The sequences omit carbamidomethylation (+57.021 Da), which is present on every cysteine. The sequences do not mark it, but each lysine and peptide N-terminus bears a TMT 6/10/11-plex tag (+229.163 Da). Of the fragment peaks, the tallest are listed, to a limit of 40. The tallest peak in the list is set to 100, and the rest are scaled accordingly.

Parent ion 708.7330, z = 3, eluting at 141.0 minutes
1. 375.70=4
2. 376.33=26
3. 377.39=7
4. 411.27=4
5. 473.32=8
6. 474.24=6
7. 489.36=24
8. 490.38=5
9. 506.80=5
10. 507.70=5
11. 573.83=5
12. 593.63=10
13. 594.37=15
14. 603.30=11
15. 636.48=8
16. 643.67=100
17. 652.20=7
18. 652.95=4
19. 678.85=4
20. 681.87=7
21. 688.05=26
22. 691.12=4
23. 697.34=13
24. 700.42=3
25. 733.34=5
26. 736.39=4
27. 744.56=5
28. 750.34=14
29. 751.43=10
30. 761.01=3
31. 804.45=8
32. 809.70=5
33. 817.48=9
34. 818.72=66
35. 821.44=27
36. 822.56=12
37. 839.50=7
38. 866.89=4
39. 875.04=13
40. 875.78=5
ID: SLLDLTCATVANM[+15.9949]LK (confidence 90%)
PTMs: oxidation on M13
Calculated mass: 2123.1736 Da
Precursor mass error: +1.7 ppm
Explained intensity: 69%
Backbone bonds with an ion: 6 of 14
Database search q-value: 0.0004
Organism: Paratrimastix pyriformis
Observed mass: 2123.177 Da
Residues whose order the peaks leave open: S1-T9
Fragment assignments: y1 at 376.33; y1 13C at 377.39; y5 2+ at 411.27; y2 at 489.36; y2 13C at 490.38; b9 2+ at 603.30; y3 at 636.48; b10-H2O 2+ at 643.67; b11 2+ at 688.05; y4 at 750.34; y5-NH3 at 804.45; b13 2+ at 818.72; y5 at 821.44; y5 13C at 822.56; b14 2+ at 875.04

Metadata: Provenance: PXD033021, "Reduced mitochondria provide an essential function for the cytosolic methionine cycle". Taxonomy: Paratrimastix pyriformis. Sample conditions: material: cells; tmt channels: differential centrifugation subcellular fractions (LOPIT). Proteins were subjected to digestion with trypsin. Note that the data were acquired on Orbitrap Fusion with CID fragmentation. The fragment scans are low resolution (about ±0.5 m/z).